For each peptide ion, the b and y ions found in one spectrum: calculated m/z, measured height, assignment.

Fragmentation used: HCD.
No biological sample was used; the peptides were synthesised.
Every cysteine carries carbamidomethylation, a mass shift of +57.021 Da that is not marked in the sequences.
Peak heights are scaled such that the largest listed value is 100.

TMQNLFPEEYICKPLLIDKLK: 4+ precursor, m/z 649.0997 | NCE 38
147.113,"30"(y1) 233.095,"20"(b2) 260.197,"30"(y2) 308.705,"2"(y5^2) 361.154,"23"(b3)
388.292,"37"(y3) 475.197,"56"(b4) 503.319,"33"(y4) 534.363,"6"(y9^2) 588.281,"69"(b5)
614.378,"15"(y10^2) 616.403,"25"(y5) 620.350,"15"(y15^3) 670.920,"9"(y11^2) 729.487,"26"(y6)
735.349,"12"(b6) 752.452,"15"(y12^2) 816.973,"17"(y13^2) 842.571,"10"(y7) 881.495,"14"(y14^2)
930.021,"32"(y15^2) 939.624,"100"(y8) 1003.555,"3"(y16^2) 1067.719,"16"(y9) 1227.749,"26"(y10)
1340.833,"9"(y11)

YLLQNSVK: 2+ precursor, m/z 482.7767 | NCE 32
147.113,"25"(y1) 277.155,"29"(b2) 333.213,"4"(y3) 344.703,"3"(y6^2) 447.256,"12"(y4)
575.315,"24"(y5) 688.399,"100"(y6) 801.483,"19"(y7)

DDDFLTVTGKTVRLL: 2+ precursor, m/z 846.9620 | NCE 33
132.102,"2"(y1) 231.061,"15"(b2) 245.186,"1"(y2) 346.088,"100"(b3) 401.287,"6"(y3)
444.287,"6"(y8^2) 493.157,"32"(b4) 493.821,"6"(y9^2) 500.355,"5"(y4) 544.345,"16"(y10^2)
600.887,"11"(y11^2) 601.403,"20"(y5) 606.241,"9"(b5) 674.422,"8"(y12^2) 707.288,"7"(b6)
724.873,"4"(b13^2) 729.498,"6"(y6) 731.935,"5"(y13^2) 781.415,"3"(b14^2) 786.520,"36"(y7)
789.448,"2"(y14^2) 887.567,"71"(y8) 986.636,"39"(y9) 1087.683,"62"(y10) 1200.767,"15"(y11)
1347.836,"1"(y12)

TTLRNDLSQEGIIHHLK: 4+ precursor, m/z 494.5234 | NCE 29
147.113,"64"(y1) 203.103,"23"(b2) 260.197,"18"(y2) 351.182,"31"(b6^2) 397.256,"14"(y3)
409.256,"29"(y7^2) 451.241,"22"(b8^2) 473.777,"29"(y8^2) 534.315,"41"(y4) 537.806,"18"(y9^2)
553.969,"15"(y14^3) 581.322,"100"(y10^2) 591.664,"83"(y15^3) 610.327,"29"(b16^3) 625.346,"54"(y16^3)
637.864,"14"(y11^2) 647.399,"41"(y5) 701.358,"63"(b6) 814.442,"25"(b7) 817.504,"35"(y7)
946.547,"26"(y8)

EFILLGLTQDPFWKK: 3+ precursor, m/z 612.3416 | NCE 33
147.113,"17"(y1) 275.208,"23"(y2) 277.118,"45"(b2) 353.208,"11"(y5^2) 390.202,"16"(b3)
461.287,"14"(y3) 474.751,"3"(y7^2) 503.286,"3"(b4) 525.274,"37"(y8^2) 581.816,"16"(y9^2)
608.355,"8"(y4) 610.327,"100"(y10^2) 666.869,"90"(y11^2) 673.392,"2"(b6) 705.408,"100"(y5)
723.411,"50"(y12^2) 779.953,"16"(y13^2) 820.435,"27"(y6) 948.494,"22"(y7) 1049.542,"50"(y8)
1162.625,"5"(y9) 1219.647,"28"(y10) 1332.731,"7"(y11)

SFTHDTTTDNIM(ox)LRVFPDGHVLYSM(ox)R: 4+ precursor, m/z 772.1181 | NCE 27
175.119,"9"(y1) 235.108,"12"(b2) 409.186,"12"(y3) 461.234,"14"(y7^2) 473.214,"12"(b4)
489.745,"66"(y8^2) 572.250,"34"(y4) 588.241,"20"(b5) 685.334,"100"(y5) 694.020,"9"(y17^3)
718.853,"8"(y12^2) 766.045,"9"(y19^3) 768.023,"33"(b20^3) 784.402,"46"(y6) 799.728,"9"(y20^3)
801.046,"27"(b21^3) 833.410,"11"(y21^3) 838.741,"6"(b22^3) 871.753,"9"(y22^3) 917.439,"13"(y23^3)
948.451,"15"(b16^2) 983.505,"10"(y16^2) 1006.411,"7"(b9) 1040.527,"7"(y17^2) 1054.491,"48"(b18^2)
1083.002,"38"(b19^2) 1148.564,"7"(y19^2)

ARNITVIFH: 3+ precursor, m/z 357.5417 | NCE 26
156.077,"100"(y1) 208.618,"4"(y3^2) 228.146,"4"(b2) 258.152,"2"(y4^2) 278.664,"26"(b5^2)
303.145,"54"(y2) 342.188,"44"(b3) 416.229,"32"(y3) 455.272,"49"(b4) 515.298,"34"(y4)
556.320,"22"(b5) 616.345,"9"(y5) 655.389,"5"(b6)

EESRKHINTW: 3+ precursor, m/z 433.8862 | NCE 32
205.097,"100"(y1) 259.092,"5"(b2) 306.145,"34"(y2) 384.193,"13"(b6^2) 440.735,"14"(b7^2)
497.757,"26"(b8^2) 502.226,"21"(b4) 548.281,"19"(b9^2) 630.321,"22"(b5) 767.379,"22"(b6)
880.464,"6"(b7)

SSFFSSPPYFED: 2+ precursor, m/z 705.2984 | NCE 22
134.045,"3"(y1) 263.087,"9"(y2) 322.140,"11"(b3) 410.156,"7"(y3) 469.208,"10"(b4)
556.240,"6"(b5) 643.272,"13"(b6) 670.272,"7"(y5) 767.325,"100"(y6) 854.357,"21"(y7)
941.389,"9"(y8) 1000.441,"9"(b9) 1088.457,"3"(y9) 1147.510,"7"(b10)